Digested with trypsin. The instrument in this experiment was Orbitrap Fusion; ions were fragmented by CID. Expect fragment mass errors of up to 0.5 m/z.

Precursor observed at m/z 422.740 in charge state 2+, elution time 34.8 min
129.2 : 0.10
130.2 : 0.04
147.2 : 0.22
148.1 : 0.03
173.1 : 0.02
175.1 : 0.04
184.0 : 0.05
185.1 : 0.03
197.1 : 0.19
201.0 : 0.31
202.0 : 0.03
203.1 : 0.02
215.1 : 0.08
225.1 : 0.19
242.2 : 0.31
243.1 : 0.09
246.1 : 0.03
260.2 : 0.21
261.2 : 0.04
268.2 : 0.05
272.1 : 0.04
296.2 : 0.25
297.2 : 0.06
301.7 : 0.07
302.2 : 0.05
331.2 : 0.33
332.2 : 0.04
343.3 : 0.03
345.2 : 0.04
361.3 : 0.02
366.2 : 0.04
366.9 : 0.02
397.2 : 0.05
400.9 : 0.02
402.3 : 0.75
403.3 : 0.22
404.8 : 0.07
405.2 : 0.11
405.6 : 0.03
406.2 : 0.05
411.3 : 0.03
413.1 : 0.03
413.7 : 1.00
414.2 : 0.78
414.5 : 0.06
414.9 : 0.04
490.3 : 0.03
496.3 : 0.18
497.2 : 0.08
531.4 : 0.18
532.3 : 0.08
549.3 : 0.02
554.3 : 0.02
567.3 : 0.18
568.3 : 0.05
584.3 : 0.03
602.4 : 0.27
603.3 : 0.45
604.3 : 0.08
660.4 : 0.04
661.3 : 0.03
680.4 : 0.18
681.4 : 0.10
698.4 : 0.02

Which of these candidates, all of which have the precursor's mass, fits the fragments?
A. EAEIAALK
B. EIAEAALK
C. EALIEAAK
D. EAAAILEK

B, i.e. EIAEAALK. b and y ions with a match: 7 for A, 10 for B, 4 for C and 5 for D.

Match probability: 99%
Annotated peaks: 147.2 is y1 +K, 260.2 is y2 +L, 331.2 is y3 +A, 402.3 is y4 +A, 531.4 is y5 +E, 602.4 is y6 +A, 698.4 is b7, 129.2 is y1-H2O, 242.2 is y2-H2O, 584.3 is y6-H2O, 225.1 is b2-H2O, 296.2 is b3-H2O, 496.3 is b5-H2O, 567.3 is b6-H2O, 680.4 is b7-H2O, 215.1 is a2, 413.7 is prec-H2O^2, 403.3 is y4 iso1, 497.2 is b5-H2O iso1, 532.3 is y5 iso1, 568.3 is b6-H2O iso1, 681.4 is b7-H2O iso1